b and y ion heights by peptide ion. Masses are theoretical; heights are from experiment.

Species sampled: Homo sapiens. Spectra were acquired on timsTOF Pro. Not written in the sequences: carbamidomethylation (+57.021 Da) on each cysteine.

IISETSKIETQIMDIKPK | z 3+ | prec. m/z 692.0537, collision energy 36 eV
372.261 388 y3
422.752 999 y7^2+
551.803 820 b10^2+
600.372 82 y5
731.412 485 y6
844.496 731 y7
880.977 395 y15^2+
924.493 581 y16^2+
972.555 537 y8
1001.551 626 b9
1315.729 410 y11
1443.824 67 y12

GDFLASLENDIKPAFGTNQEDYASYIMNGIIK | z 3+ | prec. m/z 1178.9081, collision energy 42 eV
504.245 444 b5
544.345 420 y5
591.277 143 b6
675.386 278 y6
704.361 658 b7
788.470 698 y7
809.909 523 b15^2+
822.901 999 y14^2+
833.404 428 b8
879.922 412 y15^2+
930.446 579 y16^2+
945.965 745 b18^2+
947.447 460 b9
951.533 389 y8
958.957 650 y17^2+
1038.565 71 y9
1062.474 373 b10
1074.516 880 b20^2+
1109.602 698 y10
1116.536 611 y20^2+
1132.029 658 b21^2+
1175.558 389 b11
1180.583 444 y21^2+
1249.079 460 b23^2+
1272.666 547 y11
1292.596 864 b24^2+
1294.639 507 y23^2+
1303.653 484 b12
1387.693 309 y12
1471.743 341 b14
1516.240 420 y27^2+

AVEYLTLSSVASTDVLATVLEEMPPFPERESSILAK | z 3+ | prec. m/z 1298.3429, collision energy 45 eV
463.219 684 b4
565.314 783 y10^2+
576.303 810 b5
677.350 423 b6
790.435 297 b7
801.421 810 y14^2+
877.467 999 b8
964.499 423 b9
987.006 90 y17^2+
1063.567 513 b10
1087.064 297 y19^2+
1134.604 414 b11
1380.212 576 y25^2+
1415.731 576 y26^2+

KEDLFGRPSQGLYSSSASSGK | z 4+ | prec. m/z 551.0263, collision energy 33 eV
378.198 758 y4
423.727 937 b7^2+
449.235 714 y5
486.256 758 b4
536.267 580 y6
608.309 999 b11^2+
623.299 562 y7
664.852 633 b12^2+
710.332 455 y8
833.415 642 b15^2+
846.447 794 b7
873.395 410 y9